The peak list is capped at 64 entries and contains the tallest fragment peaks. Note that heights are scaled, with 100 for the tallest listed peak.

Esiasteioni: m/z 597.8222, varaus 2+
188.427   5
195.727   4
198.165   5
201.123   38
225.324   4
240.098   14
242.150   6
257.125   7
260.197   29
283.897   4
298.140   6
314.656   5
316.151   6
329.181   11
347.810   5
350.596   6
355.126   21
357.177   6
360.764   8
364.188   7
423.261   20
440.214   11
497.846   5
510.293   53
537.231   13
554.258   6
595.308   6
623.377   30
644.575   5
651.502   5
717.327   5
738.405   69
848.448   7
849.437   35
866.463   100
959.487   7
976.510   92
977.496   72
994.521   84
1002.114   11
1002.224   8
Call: SLQQDLSYLK
Match probability: 0.99
Other contenders: nothing close
Elemental formula: C53H87N13O18 | Matched intensity: 83% | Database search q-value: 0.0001 | Stretches of unproven order: S1-L2, L9-K10
Assignments: 260.197 [y_2], 423.261 [y_3], 510.293 [y_4], 623.377 [y_5], 738.405 [y_6], 866.463 [y_7], 994.521 [y_8], 201.123 [b_2], 329.181 [b_3], 848.448 [y_7-H2O], 849.437 [y_7-NH3], 976.510 [y_8-H2O], 977.496 [y_8-NH3], 440.214 [b_4-NH3], 554.258 [b_5-H2O], 242.150 [int LQ], 257.125 [int QQ], 298.140 [int DLS-H2O], 316.151 [int DLS], 357.177 [int QDL], 364.188 [int LSY]

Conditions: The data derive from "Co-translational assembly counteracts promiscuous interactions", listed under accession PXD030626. Biological source: Saccharomyces cerevisiae. Sample conditions: material: affinity pull-down eluate. Peptides were produced with trypsin as the protease. Source instrument: Orbitrap Fusion Lumos. These are deconvoluted peaks, so an ion of higher charge, the precursor included, can appear at its 1+ m/z.